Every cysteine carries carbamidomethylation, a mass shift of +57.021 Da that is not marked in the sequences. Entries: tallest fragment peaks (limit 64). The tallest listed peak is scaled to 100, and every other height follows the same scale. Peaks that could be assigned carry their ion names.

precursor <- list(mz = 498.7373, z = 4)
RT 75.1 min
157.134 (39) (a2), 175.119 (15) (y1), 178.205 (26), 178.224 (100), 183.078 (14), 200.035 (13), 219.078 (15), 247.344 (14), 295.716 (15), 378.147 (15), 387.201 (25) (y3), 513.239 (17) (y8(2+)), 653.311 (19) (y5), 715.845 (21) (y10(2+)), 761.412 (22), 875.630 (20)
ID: ALDDFYK(gg)MLQHEPDR, 90%
Modified residues: a diglycine remnant of ubiquitin on K7
Molecular formula: C87H130N24O28S
Precursor error: -0.3 ppm
Intensity explained: 35%
Cleavages seen: 5 of 14
Measured neutral mass: 1990.920 Da

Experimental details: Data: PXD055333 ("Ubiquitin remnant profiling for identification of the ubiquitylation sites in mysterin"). Species sampled: Homo sapiens. Experimental condition: strain: HEK293T; material: cells; extract: K-ε-GG ubiquitin remnant peptide enrichment. Protease used: trypsin. Precursors were fragmented using HCD; instrument: Orbitrap Fusion Lumos.